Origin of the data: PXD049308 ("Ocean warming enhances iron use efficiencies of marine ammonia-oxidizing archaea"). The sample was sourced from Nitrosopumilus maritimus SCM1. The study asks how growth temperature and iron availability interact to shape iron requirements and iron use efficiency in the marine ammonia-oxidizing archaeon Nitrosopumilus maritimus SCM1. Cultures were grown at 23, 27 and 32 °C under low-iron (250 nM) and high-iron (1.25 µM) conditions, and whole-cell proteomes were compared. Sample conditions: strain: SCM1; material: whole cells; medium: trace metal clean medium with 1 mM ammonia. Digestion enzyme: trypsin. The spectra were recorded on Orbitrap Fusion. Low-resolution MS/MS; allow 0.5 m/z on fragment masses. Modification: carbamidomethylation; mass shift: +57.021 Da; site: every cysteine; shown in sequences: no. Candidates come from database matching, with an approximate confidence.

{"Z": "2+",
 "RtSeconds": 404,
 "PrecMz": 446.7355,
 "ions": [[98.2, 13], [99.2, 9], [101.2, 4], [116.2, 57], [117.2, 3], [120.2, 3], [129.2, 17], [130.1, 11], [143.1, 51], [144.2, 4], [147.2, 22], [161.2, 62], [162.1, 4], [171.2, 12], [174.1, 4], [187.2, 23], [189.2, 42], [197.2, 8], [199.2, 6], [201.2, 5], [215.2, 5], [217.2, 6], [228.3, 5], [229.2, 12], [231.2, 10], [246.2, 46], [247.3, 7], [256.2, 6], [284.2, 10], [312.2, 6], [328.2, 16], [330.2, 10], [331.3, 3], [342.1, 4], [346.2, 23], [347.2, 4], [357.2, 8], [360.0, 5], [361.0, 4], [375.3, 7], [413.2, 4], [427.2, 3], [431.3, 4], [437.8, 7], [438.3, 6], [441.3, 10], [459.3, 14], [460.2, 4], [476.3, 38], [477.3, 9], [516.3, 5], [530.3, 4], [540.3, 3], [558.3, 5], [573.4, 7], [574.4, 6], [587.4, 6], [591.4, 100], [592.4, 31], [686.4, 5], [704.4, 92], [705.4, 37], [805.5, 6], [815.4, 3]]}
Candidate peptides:
#1 STIDTEVK (99%)
Monoisotopic mass: 891.4549 Da
From protein: Large ribosomal subunit protein uL18 (rpl18, A9A595)
Protein positions: 153-160
Species: Nitrosopumilus maritimus
Neutral mass: 891.456 Da
Residues whose order the peaks leave open: none
Peak labels: 591.4 -> y5, 704.4 -> y6, 161.2 -> a2, 246.2 -> y2, 189.2 -> b2, 476.3 -> y4, 705.4 -> y6 isotope, 592.4 -> y5 isotope, 147.2 -> y1, 129.2 -> y1-H2O, 459.3 -> y4-NH3, 229.2 -> y2-NH3, 171.2 -> b2-H2O, 284.2 -> b3-H2O, 477.3 -> y4 isotope, 357.2 -> y3-H2O, 437.8 -> prec-H2O^2, 573.4 -> y5-H2O, 375.3 -> y3, 805.5 -> y7, 686.4 -> y6-H2O, 228.3 -> y2-H2O, 460.2 -> y4-NH3 isotope